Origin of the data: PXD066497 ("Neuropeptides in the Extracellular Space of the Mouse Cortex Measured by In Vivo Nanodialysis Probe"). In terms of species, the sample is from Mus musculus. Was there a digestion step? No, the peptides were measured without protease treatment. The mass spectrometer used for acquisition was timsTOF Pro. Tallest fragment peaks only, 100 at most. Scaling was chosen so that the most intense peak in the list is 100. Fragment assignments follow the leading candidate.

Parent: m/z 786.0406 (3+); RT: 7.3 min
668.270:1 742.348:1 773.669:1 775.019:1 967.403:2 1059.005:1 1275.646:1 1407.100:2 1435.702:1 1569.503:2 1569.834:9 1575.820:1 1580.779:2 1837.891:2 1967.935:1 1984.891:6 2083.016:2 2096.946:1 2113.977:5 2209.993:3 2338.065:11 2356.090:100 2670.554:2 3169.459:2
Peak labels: 967.40: y(8), 1580.78: y(13), 1837.89: y(15) +EQ, 2113.98: y(17) +EF, 1275.65: b(10), 2209.99: b(18), 1967.94: y(16)-NH3, 2096.95: y(17)-NH3, 2356.09: p
Hits: {"NQEFEQSKRKNPAMYENDK": "90%"}
Mods: none
Error: +3.7 ppm
Matched intensity: 73%
Backbone bonds with an ion: 6 of 18
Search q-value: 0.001
Protein: Cytochrome b-c1 complex subunit 8 (Uqcrq, Q9CQ69)
Order not fixed by the main ion series: N1-Q2, E3-F4, E5-Q6, S7-K10, P12-D18